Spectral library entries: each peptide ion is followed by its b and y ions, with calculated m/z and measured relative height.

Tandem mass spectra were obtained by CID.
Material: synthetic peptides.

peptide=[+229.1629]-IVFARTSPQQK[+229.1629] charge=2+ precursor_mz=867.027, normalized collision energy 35
343.254 (48) = b(1),
376.276 (57) = y(1),
442.323 (37) = b(2),
459.266 (4) = y(6)++,
504.334 (25) = y(2),
537.317 (5) = y(7)++,
572.835 (19) = y(8)++,
589.391 (25) = b(3),
615.364 (11) = b(9)++,
632.393 (9) = y(3),
646.370 (11) = y(9)++,
660.428 (23) = b(4),
679.393 (19) = b(10)++,
695.904 (26) = y(10)++,
729.446 (100) = y(4),
816.478 (84) = y(5),
917.525 (62) = y(6),
1004.609 (39) = b(7),
1073.626 (15) = y(7),
1101.662 (5) = b(8),
1144.664 (19) = y(8),
1229.720 (19) = b(9),
1291.732 (38) = y(9),
1357.779 (28) = b(10),
1390.800 (47) = y(10)

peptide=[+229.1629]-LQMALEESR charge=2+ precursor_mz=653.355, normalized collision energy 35
262.151 (57) = y(2),
343.254 (16) = b(1),
391.194 (19) = y(3),
471.313 (19) = b(2),
520.236 (4) = y(4),
602.353 (17) = b(3),
633.320 (8) = y(5),
673.390 (30) = b(4),
704.357 (12) = y(6),
786.474 (33) = b(5),
835.398 (19) = y(7),
915.517 (59) = b(6),
963.456 (35) = y(8),
1044.560 (100) = b(7),
1131.592 (13) = b(8)